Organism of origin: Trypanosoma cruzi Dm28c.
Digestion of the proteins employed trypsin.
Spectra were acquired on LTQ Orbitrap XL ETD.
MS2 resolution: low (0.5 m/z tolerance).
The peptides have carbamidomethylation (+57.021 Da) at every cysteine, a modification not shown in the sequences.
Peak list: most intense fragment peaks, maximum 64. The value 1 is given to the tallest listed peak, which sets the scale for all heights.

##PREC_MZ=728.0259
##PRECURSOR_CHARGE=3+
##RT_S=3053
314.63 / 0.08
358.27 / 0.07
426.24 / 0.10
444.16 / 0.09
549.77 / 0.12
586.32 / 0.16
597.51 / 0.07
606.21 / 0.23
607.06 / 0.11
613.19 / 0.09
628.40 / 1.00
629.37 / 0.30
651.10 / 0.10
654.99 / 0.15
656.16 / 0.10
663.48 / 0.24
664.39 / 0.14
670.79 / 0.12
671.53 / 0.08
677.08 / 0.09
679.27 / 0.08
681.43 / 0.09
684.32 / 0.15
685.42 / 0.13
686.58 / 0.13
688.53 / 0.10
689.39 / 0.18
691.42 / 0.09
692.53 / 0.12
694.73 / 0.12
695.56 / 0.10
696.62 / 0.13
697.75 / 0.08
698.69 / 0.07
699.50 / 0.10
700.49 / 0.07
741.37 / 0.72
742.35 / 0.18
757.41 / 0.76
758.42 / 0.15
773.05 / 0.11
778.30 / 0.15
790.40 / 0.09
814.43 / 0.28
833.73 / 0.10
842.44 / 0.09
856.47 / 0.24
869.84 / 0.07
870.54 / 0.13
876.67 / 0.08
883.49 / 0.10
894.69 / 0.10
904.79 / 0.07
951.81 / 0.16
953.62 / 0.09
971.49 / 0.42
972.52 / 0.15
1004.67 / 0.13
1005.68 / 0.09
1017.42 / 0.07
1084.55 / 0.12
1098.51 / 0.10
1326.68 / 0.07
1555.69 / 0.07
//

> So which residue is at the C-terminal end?
Arginine (R).

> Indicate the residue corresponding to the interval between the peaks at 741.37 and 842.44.
The distance between the peaks is 101.07, which fits the residue mass of threonine (T), 101.05.

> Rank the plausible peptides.
  QGEEPTVTQQLDVEPENLR: 99%

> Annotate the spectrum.
426.24,b4-H2O
444.16,b4
549.77,b10(2+)
597.51,b11-H2O(2+)
628.40,y5
629.37,y5 iso1
654.99,b12-H2O(2+)
670.79,y11(2+)
741.37,b7
742.35,b7 iso1
757.41,y6
758.42,y6 iso1
814.43,a8
842.44,b8
856.47,y7
869.84,y15(2+)
971.49,y8
972.52,y8 iso1
1004.67,b18(2+)
1084.55,y9
1098.51,b10
1326.68,b12

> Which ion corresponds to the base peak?
For m/z 628.40, the assignment is y5: the last 5 residues (PENLR), charge 1+.

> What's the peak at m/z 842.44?
The signal at m/z 842.44 is annotated b8: the first 8 residues (QGEEPTVT), charge 1+.